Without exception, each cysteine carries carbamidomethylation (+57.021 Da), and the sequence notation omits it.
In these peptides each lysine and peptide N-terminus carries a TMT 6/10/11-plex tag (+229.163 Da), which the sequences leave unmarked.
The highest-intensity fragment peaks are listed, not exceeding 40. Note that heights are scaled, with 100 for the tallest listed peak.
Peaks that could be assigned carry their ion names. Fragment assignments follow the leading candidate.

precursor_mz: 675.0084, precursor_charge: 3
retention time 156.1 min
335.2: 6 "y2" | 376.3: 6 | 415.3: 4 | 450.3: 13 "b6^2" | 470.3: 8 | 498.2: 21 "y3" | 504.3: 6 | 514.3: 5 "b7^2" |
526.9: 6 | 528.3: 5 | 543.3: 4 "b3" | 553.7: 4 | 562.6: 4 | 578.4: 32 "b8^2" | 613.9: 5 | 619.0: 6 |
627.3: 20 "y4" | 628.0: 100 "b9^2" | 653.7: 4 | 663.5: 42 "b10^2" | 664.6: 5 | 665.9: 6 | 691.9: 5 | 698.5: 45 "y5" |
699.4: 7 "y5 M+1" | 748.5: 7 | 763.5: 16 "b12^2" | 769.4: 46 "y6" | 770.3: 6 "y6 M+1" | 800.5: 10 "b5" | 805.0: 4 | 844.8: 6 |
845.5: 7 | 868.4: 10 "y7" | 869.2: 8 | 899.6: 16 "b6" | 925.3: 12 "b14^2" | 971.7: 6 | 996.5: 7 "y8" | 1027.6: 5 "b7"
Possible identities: {"ELAQQ[+0.9840]VQQVAAEYCR": "tentative, 50%", "ELAQ[+0.9840]QVQQVAAEYCR": "tentative, 50%"}
Species: Homo sapiens

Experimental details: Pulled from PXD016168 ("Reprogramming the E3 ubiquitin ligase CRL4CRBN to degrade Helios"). The sample was obtained from Homo sapiens. Conditions of this sample: run type: fraction series; strain: Jurkat; material: cells; health: T-cell acute lymphoblastic leukemia cell line; time: 4 hours; tmt channels: vehicle (DMSO) x3, ALV1 1 µM, ALV2 1 µM; fraction: 24. Proteolysis was carried out with trypsin. Spectra from Orbitrap Fusion Lumos, fragmentation method CID. Fragments were measured at unit resolution, so match them within 0.5 m/z.